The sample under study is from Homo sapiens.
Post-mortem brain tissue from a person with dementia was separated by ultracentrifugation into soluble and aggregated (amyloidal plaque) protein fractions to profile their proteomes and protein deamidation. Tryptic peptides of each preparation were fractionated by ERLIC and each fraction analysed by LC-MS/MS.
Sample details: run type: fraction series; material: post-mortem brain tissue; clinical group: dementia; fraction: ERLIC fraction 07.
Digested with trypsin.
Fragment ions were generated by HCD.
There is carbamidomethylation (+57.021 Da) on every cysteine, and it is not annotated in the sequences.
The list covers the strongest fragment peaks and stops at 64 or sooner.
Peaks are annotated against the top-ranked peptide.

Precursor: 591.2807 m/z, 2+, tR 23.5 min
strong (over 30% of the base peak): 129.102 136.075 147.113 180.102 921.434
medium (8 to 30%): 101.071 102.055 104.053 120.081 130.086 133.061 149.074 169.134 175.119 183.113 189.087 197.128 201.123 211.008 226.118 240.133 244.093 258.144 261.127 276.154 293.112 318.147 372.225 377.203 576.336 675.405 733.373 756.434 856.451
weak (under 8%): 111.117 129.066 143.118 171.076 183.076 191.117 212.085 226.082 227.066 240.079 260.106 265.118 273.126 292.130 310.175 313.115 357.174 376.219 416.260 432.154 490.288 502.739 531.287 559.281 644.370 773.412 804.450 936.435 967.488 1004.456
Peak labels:
147.113 → y(1)
276.154 → y(2)
377.203 → y(3)
490.288 → y(4)
733.373 → y(6)
921.434 → y(8)
261.127 → b(2)
318.147 → b(3)
129.102 → y(1)-H2O
130.086 → y(1)-NH3
258.144 → y(2)-H2O
197.128 → b(2)-CH4SO
559.281 → parent-CH4SO++
357.174 → int. NEI
432.154 → int. GMNE
102.055 → immonium E
104.053 → immonium M
Top candidate: LM(ox)GMNEITEK
Certainty: 0.99
PTMs: oxidation on M2 | Elemental formula: C48H84N12O18S2 | Calculated monoisotopic mass: 1180.5468 Da | Precursor error: +0.0 ppm | Share of listed intensity explained: 35% | Backbone bonds with an ion: 7 of 9 | Protein: AP-3 complex subunit beta-2 (AP3B2, Q13367) | Measured neutral mass: 1180.547 Da | Order taken from the database: L1-M2, N5-E6